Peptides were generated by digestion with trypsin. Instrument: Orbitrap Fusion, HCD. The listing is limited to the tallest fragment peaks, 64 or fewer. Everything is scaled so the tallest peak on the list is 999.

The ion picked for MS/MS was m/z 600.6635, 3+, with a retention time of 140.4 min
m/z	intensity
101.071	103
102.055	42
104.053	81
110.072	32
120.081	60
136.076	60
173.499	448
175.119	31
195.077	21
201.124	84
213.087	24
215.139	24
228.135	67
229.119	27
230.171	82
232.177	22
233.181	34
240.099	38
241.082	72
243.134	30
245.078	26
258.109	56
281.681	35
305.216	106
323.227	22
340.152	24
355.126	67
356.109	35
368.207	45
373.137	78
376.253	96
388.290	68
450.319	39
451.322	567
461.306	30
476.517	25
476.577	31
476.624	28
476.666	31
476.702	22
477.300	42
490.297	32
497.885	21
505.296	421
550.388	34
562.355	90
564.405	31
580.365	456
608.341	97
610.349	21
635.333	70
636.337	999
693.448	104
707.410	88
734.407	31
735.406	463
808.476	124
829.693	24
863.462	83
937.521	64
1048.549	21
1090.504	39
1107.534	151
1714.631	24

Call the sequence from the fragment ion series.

The precursor has m/z 600.6635 and charge 3+, which gives a neutral mass of 1798.969 Da.

Take water plus a proton (19.018) as the start and read the y series from the C-terminus:
y1 451.322: +432.304 = K(+304.21)
y2 580.365: +129.043 = E
y3 693.448: +113.083 = L/I
y4 808.476: +115.028 = D
y5 937.521: +129.045 = E
The gap from the last y ion to the whole peptide (MH+) is 862.45, which corresponds to unidentified residues

With a proton (1.007) as the starting point, the b ladder from the N-terminus reads:
b1 376.253: +375.246 = A with the terminal +304.21
b2 505.296: +129.043 = maybe E
b3 636.337: +131.041 = M
b4 735.406: +99.069 = V
b5 863.462: +128.056 = Q
b7 1107.534: +244.072 = tentatively D + E, or M(+15.99) + P, order unknown
From the last b ion up to MH+ less water: 674.43 = unidentified residues

So far the sequence reads [TMTpro]-A<129.043>MVQEDLEK[TMTpro], with masses in place of the unread parts. Read L as L or I.

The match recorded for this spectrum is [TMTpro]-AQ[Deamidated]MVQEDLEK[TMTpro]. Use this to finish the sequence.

129.043: Q[Deamidated], 129.043 by calculation
Calculated mass 1798.963 Da; observed 1798.969 Da.

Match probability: 99%
Labelled peaks:
- immonium Q, 101.071
- immonium E, 102.055
- immonium M, 104.053
- int(DL-CO), 201.124
- int(LE-CO), 215.139
- int(VQ), 228.135
- int(DL), 229.119
- int(QE-H2O), 240.099
- int(LE), 243.134
- int(ED), 245.078
- int(QE), 258.109
- y(2)-H2O^2+, 281.681
- whole tag, 305.216
- int(QED-H2O), 355.126
- int(QED), 373.137
- b(1), 376.253
- y(1), 451.322
- a(2), 477.300
- b(2), 505.296
- y(2)-H2O, 562.355
- y(2), 580.365
- a(3), 608.341
- b(3), 636.337
- y(3), 693.448
- a(4), 707.410
- b(4), 735.406
- y(4), 808.476
- b(5), 863.462
- y(5), 937.521
- y(6)-NH3, 1048.549
- b(7)-NH3, 1090.504
- b(7), 1107.534